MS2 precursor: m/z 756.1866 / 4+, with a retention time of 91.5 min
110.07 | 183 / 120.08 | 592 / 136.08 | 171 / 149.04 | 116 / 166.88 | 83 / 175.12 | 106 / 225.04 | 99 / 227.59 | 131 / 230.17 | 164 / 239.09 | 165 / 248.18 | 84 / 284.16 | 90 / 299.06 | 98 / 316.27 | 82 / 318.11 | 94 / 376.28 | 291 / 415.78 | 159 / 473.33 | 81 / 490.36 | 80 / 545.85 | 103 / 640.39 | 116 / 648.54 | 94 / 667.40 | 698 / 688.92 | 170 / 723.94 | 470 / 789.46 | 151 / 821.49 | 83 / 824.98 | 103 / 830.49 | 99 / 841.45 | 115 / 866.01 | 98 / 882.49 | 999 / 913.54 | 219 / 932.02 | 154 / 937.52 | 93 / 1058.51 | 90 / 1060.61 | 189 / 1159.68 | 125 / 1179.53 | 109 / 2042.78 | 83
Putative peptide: (tmt)-KK(tmt)DLFQDLMADVVFGVPSVIVSR
Assignment confidence: high, 95%
Close rivals: K(tmt)K(tmt)DLFQDLMADVVFGVPSVIVSR (very low, 5%)
The fragments leave the site open.
PTMs: a TMT 6/10/11-plex tag on the N-terminus and a TMT 6/10/11-plex tag on K2; Formula: C133[13C]8H231N31[15N]2O37S; Calculated mass: 3020.7138 Da; Precursor mass error: +1.1 ppm; Explained intensity: 61%; Protein match: Carboxylesterase 1D (Ces1d, Q8VCT4); Position in protein: 411-433; Taxon: Mus musculus; Order taken from the database: K1-D3, L4-F5, Q6-D7, G15-S22
Peak assignments (best match):
175.12: y1+
913.54: y9+
1060.61: y10+
1159.68: y11+
415.78: b3++
545.85: b5++
667.40: b7++
723.94: b8++
789.46: b9++
824.98: b10++
882.49: b11++
932.02: b12++
284.16: VPS internal
318.11: MAD internal
120.08: immonium F
230.17: tag ion

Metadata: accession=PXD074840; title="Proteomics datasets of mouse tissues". Organism: Mus musculus. Sample conditions: strain: C57BL/6N; sex: male and female mixed in TMT set. Enzyme used for proteolysis: trypsin. Acquisition: HCD on Orbitrap Exploris 240.